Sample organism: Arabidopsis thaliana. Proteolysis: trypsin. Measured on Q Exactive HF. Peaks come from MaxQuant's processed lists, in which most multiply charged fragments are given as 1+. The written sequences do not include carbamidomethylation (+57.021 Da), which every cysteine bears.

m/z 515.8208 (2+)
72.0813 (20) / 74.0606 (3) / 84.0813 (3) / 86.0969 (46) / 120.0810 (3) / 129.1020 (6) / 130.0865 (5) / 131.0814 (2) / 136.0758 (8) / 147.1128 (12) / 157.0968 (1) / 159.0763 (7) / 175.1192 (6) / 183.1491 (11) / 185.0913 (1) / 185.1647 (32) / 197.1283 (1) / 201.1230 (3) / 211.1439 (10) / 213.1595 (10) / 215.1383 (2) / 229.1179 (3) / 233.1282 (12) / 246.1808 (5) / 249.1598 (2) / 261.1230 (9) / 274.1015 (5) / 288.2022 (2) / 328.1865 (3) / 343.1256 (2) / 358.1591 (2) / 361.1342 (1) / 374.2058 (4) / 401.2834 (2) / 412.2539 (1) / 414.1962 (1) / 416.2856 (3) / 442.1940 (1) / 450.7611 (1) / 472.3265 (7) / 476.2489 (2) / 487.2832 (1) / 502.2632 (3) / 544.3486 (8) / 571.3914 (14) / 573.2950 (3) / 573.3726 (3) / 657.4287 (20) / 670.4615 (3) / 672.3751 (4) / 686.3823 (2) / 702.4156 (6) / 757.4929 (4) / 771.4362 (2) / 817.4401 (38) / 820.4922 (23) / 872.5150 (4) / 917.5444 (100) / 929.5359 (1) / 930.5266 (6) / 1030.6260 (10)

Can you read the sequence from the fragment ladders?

The precursor sits at m/z 515.8208 with charge 2+, so the neutral mass is 1029.627 Da.

y ions: C-terminus first, starting mass water plus a proton (19.018):
y1 147.1128: +128.0950 = K
y2 246.1808: +99.0680 = V
y4 416.2856: +170.1048 = a gap that may be A + V, or G + L/I (this step gives no order)
y5 544.3486: +128.0630 = Q
y6 657.4287: +113.0801 = L/I
y7 820.4922: +163.0635 = Y
y8 917.5444: +97.0522 = P
Last y ion to MH+: 113.09 = L/I

b series, N-terminal end first, starting from the mass of a proton (1.007):
b2 211.1439: +210.1366 = a gap that may be L/I + P (this step gives no order)
b3 374.2058: +163.0619 = Y
b(n) 686.3823: +312.1765 = unidentified residues
From the final b ion to the whole peptide (MH+ minus water): 326.24 = unidentified residues

Joining the ladders at b 686.3823 and y 416.2856: 71.03 = A
Joining the ladders at b 686.3823 and y 246.1808: 99.08 = V

With a calculated mass of 1029.622 Da, LPYLQAVVK is the matched peptide. The steps do not tell L from I, so the letters chosen there are not shown by the ladders.

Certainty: 0.99
Fragment assignments:
* 147.11 = y1
* 246.18 = y2
* 416.29 = y4
* 544.35 = y5
* 657.43 = y6
* 820.49 = y7
* 917.54 = y8
* 211.14 = b2
* 374.21 = b3
* 686.38 = b6
* 129.10 = y1-H2O
* 130.09 = y1-NH3
* 450.76 = y8-NH3^2
* 183.15 = a2
* 1030.63 = precursor
* 233.13 = internal PY-CO
* 261.12 = internal PY
* 412.25 = internal LQAV
* 476.25 = internal YLQA
* 502.26 = internal PYLQ
* 672.38 = internal PYLQAV
* 72.08 = Imm-V
* 84.08 = Imm-K-NH3
* 86.10 = Imm-L/I
* 136.08 = Imm-Y